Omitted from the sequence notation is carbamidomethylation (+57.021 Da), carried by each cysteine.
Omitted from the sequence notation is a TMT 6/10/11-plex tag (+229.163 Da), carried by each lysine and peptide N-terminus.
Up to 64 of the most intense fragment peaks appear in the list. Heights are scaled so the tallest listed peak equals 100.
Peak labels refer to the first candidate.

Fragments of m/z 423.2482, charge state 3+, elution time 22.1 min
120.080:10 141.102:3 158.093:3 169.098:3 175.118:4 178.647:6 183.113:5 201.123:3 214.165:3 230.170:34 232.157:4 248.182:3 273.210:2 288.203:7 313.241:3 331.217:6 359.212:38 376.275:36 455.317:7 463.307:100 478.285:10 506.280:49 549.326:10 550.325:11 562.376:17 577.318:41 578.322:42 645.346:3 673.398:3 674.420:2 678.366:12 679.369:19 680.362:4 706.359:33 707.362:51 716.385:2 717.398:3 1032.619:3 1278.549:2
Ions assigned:
| m/z | ion |
|---|---|
| 120.080 | imm F |
| 230.170 | cleaved tag |
| 232.157 | y2++ |
| 331.217 | a1 |
| 359.212 | b1 |
| 376.275 | y1 |
| 463.307 | y2 |
| 478.285 | a2 |
| 506.280 | b2 |
| 549.326 | a3 |
| 562.376 | y3 |
| 577.318 | b3 |
| 678.366 | a4 |
| 706.359 | b4 |
Best hit: EFAEVSK
Certainty: near certain
Monoisotopic mass: 1266.7225 Da | Share of listed intensity explained: 67% | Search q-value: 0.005 | From protein: Albumin (ALB, P02768) | Protein positions: 251-257 | Neutral mass: 1266.723 Da

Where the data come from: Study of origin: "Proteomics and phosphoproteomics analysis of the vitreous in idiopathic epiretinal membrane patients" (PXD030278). Sample species: Homo sapiens. Sample details: material: vitreous humor. Proteolysis: trypsin. Fragment spectra were generated by HCD and measured on Orbitrap Exploris 480.